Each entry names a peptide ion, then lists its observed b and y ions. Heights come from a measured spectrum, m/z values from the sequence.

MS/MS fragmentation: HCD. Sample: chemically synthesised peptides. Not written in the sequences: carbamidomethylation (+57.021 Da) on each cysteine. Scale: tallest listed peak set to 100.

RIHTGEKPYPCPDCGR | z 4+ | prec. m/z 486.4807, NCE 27
604.251 (100) [y5]
447.224 (33) [b11+++]
302.629 (22) [y5++]
541.791 (21) [b9++]
431.171 (18) [y7++]
393.880 (17) [b10+++]
392.171 (16) [y3]
670.332 (14) [b11++]
407.251 (14) [b3]
507.198 (9) [y4]
861.334 (8) [y7]
764.281 (8) [y6]
768.832 (6) [y13++]
718.308 (5) [y12++]
460.259 (4) [b8++]
361.530 (4) [b9+++]
204.129 (4) [b3++]
254.653 (3) [b4++]
517.917 (3) [b13+++]
175.119 (3) [y1]
822.458 (3) [b7]
694.363 (2) [b6]
1121.450 (2) [y9]
512.891 (2) [y13+++]
625.276 (2) [y10++]
347.685 (2) [b6++]
270.192 (2) [b2]
411.733 (2) [b7++]

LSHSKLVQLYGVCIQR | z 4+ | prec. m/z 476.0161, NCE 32
576.292 (100) [y4]
416.262 (82) [y3]
303.178 (58) [y2]
175.119 (22) [y1]
613.848 (20) [b11++]
288.650 (18) [y4++]
503.806 (11) [b9++]
447.264 (7) [b8++]
338.182 (6) [b3]
338.184 (6) [y5++]
663.382 (5) [b12++]
893.520 (5) [b8]
732.382 (5) [y6]
585.338 (4) [b10++]
675.361 (4) [y5]
765.462 (4) [b7]
666.393 (4) [b6]
277.158 (4) [b5++]
201.123 (4) [b2]
208.634 (3) [y3++]
1006.604 (3) [b9]
1226.689 (3) [b11]
553.309 (3) [b5]
425.214 (2) [b4]
383.235 (1) [b7++]
1325.758 (1) [b12]
448.226 (1) [y7++]

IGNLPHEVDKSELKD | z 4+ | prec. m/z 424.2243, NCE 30
648.825 (100) [y11++]
171.113 (59) [b2]
600.299 (49) [y10++]
134.045 (46) [y1]
262.140 (24) [y2]
591.298 (23) [y5]
1062.531 (17) [y9]
527.602 (15) [y14+++]
375.224 (13) [y3]
705.367 (13) [y12++]
285.156 (11) [b3]
632.352 (11) [b6]
381.201 (9) [b7++]

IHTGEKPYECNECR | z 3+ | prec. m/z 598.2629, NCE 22
771.819 (100) [y12++]
251.150 (50) [b2]
721.295 (17) [y11++]
352.198 (7) [b3]
335.150 (5) [y2]
564.216 (5) [y8++]
729.820 (4) [b12++]
1127.424 (3) [y8]
738.266 (3) [y5]
628.263 (3) [y9++]
528.261 (2) [b9++]
578.235 (2) [y4]
840.349 (2) [y13++]
867.308 (2) [y6]
608.277 (1) [b10++]
666.357 (1) [b6]
463.740 (1) [b8++]
538.262 (1) [b5]
692.785 (1) [y10++]
369.637 (1) [y5++]
665.298 (1) [b11++]
175.119 (1) [y1]
1030.372 (1) [y7]
382.208 (1) [b7++]
809.835 (1) [b13++]
464.192 (1) [y3]
1055.516 (1) [b9]
409.219 (1) [b4]

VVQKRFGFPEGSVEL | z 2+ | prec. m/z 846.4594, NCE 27
780.912 (100) [b14++]
962.557 (60) [b8]
716.391 (56) [b13++]
730.362 (47) [y7]
666.857 (39) [b12++]
747.391 (20) [y13++]
199.144 (17) [b2]
594.830 (15) [b10++]
1188.652 (15) [b10]
327.203 (11) [b3]
1431.774 (11) [b13]
611.399 (11) [b5]
1237.621 (10) [y11]
815.489 (9) [b7]
1332.706 (9) [b12]
261.145 (8) [y2]
796.925 (8) [y14++]
1365.716 (7) [y12]
1493.775 (7) [y13]
623.341 (7) [b11++]
758.467 (7) [b6]
877.430 (6) [y8]
1245.674 (5) [b11]
360.213 (4) [y3]
683.362 (4) [y12++]
504.266 (3) [y5]
1059.610 (3) [b9]
132.102 (2) [y1]
530.309 (2) [b9++]
481.782 (1) [b8++]
633.309 (1) [y6]
1560.817 (1) [b14]
455.298 (1) [b4]